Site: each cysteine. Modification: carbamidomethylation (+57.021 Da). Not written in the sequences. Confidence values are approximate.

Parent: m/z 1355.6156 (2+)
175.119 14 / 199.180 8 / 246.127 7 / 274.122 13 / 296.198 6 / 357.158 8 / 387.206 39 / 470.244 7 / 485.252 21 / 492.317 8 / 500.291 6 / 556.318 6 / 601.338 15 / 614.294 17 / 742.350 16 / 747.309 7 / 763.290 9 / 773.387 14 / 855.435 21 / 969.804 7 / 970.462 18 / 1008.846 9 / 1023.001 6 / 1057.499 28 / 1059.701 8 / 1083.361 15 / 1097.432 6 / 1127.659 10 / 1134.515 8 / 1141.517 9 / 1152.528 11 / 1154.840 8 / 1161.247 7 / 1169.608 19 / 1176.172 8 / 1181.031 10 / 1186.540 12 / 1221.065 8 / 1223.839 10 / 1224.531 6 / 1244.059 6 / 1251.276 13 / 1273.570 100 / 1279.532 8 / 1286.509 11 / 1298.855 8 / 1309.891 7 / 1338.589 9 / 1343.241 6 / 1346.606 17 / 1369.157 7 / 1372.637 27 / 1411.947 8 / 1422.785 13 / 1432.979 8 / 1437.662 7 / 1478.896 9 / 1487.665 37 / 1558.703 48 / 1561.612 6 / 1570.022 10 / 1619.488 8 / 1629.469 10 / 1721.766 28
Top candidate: LLCLTGDTDYADVSESDLQEYFR (secure, 98%)
Modified residues: only the fixed ones; Intensity explained: 62%; Bond coverage: 17 of 22; From protein: Transmembrane protein (TGME49_311230, A0A125YPQ0); Protein's organism: Toxoplasma gondii; Neutral mass: 2709.217 Da; Residues whose order the peaks leave open: L1-C3, G6-D7, T8-D9, Y21-F22
Peak assignments:
175.119 14 y1+ / 199.180 8 a2+ / 246.127 7 internal-LC-CO / 274.122 13 internal-LC / 296.198 6 ? / 357.158 8 ? / 387.206 39 b3+ / 470.244 7 ? / 485.252 21 y3+ / 492.317 8 ? / 500.291 6 b4+ / 556.318 6 ? / 601.338 15 b5+ / 614.294 17 y4+ / 742.350 16 y5+ / 747.309 7 ? / 763.290 9 ? / 773.387 14 b7+ / 855.435 21 y6+ / 969.804 7 ? / 970.462 18 y7+ / 1008.846 9 ? / 1023.001 6 ? / 1057.499 28 y8+ / 1059.701 8 ? / 1083.361 15 ? / 1097.432 6 ? / 1127.659 10 ? / 1134.515 8 b10-H2O+ / 1141.517 9 ? / 1152.528 11 b10+ / 1154.840 8 ? / 1161.247 7 ? / 1169.608 19 ? / 1176.172 8 ? / 1181.031 10 ? / 1186.540 12 y9+ / 1221.065 8 ? / 1223.839 10 ? / 1224.531 6 ? / 1244.059 6 ? / 1251.276 13 ? / 1273.570 100 y10+ / 1279.532 8 ? / 1286.509 11 ? / 1298.855 8 ? / 1309.891 7 ? / 1338.589 9 b12+ / 1343.241 6 ? / 1346.606 17 precursor-H2O++ / 1369.157 7 ? / 1372.637 27 y11+ / 1411.947 8 ? / 1422.785 13 ? / 1432.979 8 ? / 1437.662 7 b13+ / 1478.896 9 ? / 1487.665 37 y12+ / 1558.703 48 y13+ / 1561.612 6 ? / 1570.022 10 ? / 1619.488 8 ? / 1629.469 10 ? / 1721.766 28 y14+

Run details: Species: Toxoplasma gondii ME49. Sample details: extract: streptavidin enrichment of biotinylated proteins, in-gel tryptic digest. Digestion of the proteins employed trypsin.